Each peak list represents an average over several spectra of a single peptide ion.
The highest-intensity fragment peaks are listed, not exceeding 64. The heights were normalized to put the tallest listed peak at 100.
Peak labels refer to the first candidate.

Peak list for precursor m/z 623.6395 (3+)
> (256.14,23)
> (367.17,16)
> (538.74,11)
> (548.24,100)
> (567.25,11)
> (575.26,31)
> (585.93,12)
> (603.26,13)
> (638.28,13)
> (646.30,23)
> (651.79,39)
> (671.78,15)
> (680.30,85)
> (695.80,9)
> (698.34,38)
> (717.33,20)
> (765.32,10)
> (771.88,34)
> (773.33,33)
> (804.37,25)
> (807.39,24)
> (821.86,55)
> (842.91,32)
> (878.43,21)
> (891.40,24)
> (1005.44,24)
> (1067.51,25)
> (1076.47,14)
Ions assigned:
367.17  y4
575.26  y6
646.30  y7
717.33  y8
804.37  y9
891.40  y10
1005.44  y11
1076.47  y12
538.74  y12++
603.26  y13++
651.79  y14++
680.30  y15++
773.33  y16++
821.86  y17++
548.24  y17+++
585.93  y18+++
671.78  y15-NH3++
567.25  PWGPE internal
638.28  PWGPEA internal
Suggested sequence: ILPWGPEANSSAAHAGGPH
Probability: 99%
Next best: -
Mods: none
Elemental formula: C83H121N25O25
Order taken from the database: H14-A15, G16-H19

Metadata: The sample was obtained from Zea mays. Acquired with CID fragmentation.